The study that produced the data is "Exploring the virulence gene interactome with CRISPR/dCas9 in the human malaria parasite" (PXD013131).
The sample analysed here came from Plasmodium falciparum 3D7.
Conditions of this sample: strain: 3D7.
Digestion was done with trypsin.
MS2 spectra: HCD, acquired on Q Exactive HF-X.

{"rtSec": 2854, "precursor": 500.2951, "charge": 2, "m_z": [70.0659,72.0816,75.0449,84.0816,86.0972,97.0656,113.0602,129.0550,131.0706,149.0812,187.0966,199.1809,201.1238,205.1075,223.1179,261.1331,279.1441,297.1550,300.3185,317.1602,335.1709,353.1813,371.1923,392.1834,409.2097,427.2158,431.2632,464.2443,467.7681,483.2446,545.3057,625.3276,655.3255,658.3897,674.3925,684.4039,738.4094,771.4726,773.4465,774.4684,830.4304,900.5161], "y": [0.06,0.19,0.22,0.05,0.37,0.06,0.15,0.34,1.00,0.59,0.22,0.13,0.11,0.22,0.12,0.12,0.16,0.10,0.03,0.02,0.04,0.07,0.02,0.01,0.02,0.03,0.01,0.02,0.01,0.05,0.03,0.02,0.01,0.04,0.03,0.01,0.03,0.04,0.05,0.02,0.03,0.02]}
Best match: VEILNNLGK
Probability: 0.99
Modified residues: none
Elemental formula: C44H78N12O14
Theoretical neutral mass: 998.5760 Da
Share of listed intensity explained: 18%
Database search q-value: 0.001
Order not shown by the fragments: N6-K9
Labelled peaks: 72.0816 is Imm-V, 84.0816 is Imm-K-NH3, 86.0972 is Imm-L/I, 201.1238 is a2, 431.2632 is y4, 545.3057 is y5, 658.3897 is y6, 771.4726 is y7, 900.5161 is y8